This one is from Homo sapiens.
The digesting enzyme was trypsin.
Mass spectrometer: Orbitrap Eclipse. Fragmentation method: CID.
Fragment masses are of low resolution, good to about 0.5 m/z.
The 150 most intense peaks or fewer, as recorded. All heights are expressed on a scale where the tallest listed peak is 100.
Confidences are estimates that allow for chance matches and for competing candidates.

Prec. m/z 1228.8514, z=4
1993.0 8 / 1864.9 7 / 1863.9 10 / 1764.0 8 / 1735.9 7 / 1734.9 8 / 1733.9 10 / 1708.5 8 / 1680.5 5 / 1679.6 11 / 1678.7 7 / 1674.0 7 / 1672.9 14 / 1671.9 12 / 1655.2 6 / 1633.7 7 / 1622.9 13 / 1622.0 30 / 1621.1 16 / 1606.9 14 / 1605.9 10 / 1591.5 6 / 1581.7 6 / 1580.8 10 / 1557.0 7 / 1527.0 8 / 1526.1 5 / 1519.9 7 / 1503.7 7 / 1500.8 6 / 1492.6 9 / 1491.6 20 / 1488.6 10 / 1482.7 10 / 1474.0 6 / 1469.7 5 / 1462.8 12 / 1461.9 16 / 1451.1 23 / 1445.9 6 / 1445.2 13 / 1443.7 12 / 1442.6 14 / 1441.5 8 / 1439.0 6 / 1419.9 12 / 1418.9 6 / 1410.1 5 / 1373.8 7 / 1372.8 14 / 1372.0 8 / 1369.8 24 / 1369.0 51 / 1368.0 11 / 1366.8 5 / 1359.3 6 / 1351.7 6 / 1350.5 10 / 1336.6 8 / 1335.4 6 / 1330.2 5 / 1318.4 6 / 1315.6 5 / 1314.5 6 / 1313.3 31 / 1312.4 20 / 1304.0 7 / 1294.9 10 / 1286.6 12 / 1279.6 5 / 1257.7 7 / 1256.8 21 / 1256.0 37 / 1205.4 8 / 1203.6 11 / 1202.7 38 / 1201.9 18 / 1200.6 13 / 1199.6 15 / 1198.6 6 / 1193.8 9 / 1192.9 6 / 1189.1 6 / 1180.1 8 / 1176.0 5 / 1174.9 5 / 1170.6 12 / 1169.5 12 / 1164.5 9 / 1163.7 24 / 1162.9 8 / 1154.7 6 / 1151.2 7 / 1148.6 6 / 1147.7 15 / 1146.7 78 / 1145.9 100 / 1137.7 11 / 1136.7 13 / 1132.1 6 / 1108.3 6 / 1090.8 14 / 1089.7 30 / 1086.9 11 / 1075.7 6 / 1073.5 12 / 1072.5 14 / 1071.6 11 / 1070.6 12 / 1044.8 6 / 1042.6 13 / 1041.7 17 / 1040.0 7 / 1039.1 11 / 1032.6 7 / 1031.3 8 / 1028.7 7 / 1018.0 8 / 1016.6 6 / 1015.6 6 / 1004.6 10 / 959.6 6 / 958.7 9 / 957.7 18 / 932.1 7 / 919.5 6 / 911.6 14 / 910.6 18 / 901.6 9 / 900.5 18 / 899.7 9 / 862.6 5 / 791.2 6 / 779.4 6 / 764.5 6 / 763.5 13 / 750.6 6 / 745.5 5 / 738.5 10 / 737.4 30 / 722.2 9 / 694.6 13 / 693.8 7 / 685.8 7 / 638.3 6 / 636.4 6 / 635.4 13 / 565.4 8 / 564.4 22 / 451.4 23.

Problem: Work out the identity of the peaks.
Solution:
y1: 451.4
y2: 564.4
y2 isotope: 565.4
y3: 635.4
y3 isotope: 636.4
b3: 638.3
b4: 737.4
b4 isotope: 738.5
y4: 763.5
y4 isotope: 764.5
b5: 900.5
b5 isotope: 901.6
y5: 910.6
y14(2+) or b6: 957.7
y15(2+): 1039.1
y6: 1041.7
y6 isotope: 1042.6
b7: 1070.6
b17(2+): 1145.9
b8: 1199.6
b8 isotope: 1200.6
y19(2+): 1256.0
b20(2+): 1294.9
y20(2+): 1312.4
y21(2+): 1369.0
y9: 1369.8
b10: 1442.6
b10 isotope: 1443.7
b11: 1605.9
b25(2+): 1622.0
b26(2+): 1679.6
b12: 1733.9
b12 isotope: 1734.9

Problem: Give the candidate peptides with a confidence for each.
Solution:
- [+304.2071]-DFAVYGLENEYQEEGQLLGQFTYDQDGESLQMFQALK[+304.2071] [99%]

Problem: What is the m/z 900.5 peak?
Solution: Peak m/z 900.5 -> b5: the first 5 residues (DFAVY), charge 1+.

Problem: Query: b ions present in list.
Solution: b3, b4, b5, b7, b8, b10, b11, b12, b17, b20, b25 and b26.

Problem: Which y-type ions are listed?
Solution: y1, y2, y3, y4, y5, y6, y9, y15, y19, y20 and y21.

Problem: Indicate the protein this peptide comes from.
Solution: SUN domain-containing protein 1 (SUN1, O94901), residues 712 to 748.